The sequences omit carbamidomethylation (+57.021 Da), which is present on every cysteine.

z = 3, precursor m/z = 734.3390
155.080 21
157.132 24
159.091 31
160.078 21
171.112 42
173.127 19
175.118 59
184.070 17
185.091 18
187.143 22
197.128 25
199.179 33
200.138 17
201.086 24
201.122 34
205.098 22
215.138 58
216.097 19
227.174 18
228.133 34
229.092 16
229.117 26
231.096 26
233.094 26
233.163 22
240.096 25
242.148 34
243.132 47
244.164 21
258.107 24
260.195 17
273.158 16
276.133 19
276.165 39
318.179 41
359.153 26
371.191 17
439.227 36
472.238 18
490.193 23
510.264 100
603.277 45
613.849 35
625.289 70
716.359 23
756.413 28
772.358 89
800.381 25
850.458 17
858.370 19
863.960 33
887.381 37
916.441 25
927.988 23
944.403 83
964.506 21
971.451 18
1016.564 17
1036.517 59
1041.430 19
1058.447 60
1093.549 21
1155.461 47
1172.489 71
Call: MTEQLIEAINNGDFDAYTR 0.90
Error: -7.0 ppm
Explained intensity: 62%
Bond coverage: 15 of 18
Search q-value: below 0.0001
Protein match: calcium/calmodulin-dependent protein kinase (camk2g2, A0A671XRV2)
Residues: 461-479
Precursor neutral mass: 2199.995 Da
Peak annotations: 175.118 y1 | 276.165 y2 | 439.227 y3 | 510.264 y4 | 625.289 y5 | 772.358 y6 | 887.381 y7 | 944.403 y8 | 1058.447 y9 | 1172.489 y10 | 233.094 b2 | 490.193 b4 | 603.277 b5 | 716.359 b6 | 916.441 b8 | 1155.461 y10-NH3 | 205.098 a2 | 199.179 LI-CO internal | 200.138 IN-CO internal | 201.086 EA internal | 215.138 IE-CO internal | 227.174 LI internal | 228.133 IN internal | 229.092 NN internal | 231.096 TE internal | 240.096 EQ-H2O internal | 242.148 QL internal | 243.132 IE internal | 258.107 EQ internal | 359.153 TEQ internal | 371.191 EQL internal | 472.238 TEQL internal

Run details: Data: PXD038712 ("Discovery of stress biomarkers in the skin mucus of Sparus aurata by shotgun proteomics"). Source organism: Sparus aurata. The sample: material: skin mucus; treatment: hypoxia. Cleaved with trypsin. The instrument was Q Exactive.